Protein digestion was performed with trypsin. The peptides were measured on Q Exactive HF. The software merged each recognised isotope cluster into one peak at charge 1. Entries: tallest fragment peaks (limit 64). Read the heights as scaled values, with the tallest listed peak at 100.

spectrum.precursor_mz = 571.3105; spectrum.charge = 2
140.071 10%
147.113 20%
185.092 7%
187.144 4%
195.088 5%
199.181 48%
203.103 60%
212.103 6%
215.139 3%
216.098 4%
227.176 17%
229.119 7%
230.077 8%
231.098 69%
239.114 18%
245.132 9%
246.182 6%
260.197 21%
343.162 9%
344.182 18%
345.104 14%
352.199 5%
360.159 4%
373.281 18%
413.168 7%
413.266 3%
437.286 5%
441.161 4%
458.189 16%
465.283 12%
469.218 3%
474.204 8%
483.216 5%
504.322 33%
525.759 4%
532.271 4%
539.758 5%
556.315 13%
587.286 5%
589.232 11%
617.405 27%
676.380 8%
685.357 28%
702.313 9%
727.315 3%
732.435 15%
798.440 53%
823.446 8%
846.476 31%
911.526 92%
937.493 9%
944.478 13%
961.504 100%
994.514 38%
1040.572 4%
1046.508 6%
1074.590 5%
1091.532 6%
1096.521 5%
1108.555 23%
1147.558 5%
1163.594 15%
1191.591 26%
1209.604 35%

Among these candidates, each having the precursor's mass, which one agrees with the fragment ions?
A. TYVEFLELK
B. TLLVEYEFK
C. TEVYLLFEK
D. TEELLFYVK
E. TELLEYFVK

Answer: E

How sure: 0.99
Annotation:
y1 147.113
a2 203.103
b2 231.098
y2 246.182
b3 344.182
y4 556.315
y5 685.357
y6 798.440
y7 911.526
y8 1040.572